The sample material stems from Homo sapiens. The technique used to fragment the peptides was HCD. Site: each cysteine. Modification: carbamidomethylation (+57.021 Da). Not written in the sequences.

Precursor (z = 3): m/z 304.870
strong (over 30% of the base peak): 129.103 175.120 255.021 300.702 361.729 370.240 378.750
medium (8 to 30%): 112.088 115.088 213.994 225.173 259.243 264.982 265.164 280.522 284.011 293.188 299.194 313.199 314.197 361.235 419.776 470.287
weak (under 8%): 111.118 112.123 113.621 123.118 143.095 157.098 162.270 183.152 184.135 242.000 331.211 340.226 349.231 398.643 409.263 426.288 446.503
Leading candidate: [Carbamyl]-LRLRRR
Match probability: 60%
Fragment matches:
imm R-NH3	112.088
a1	129.103
b1	157.098
y1	175.120
parent-NH3³⁺	299.194
y4²⁺	300.702
b2	313.199
y2-NH3	314.197
b5-NH3²⁺	361.235
y5-NH3²⁺	370.240
y5²⁺	378.750
b3-NH3	409.263
b3	426.288
y3-NH3	470.287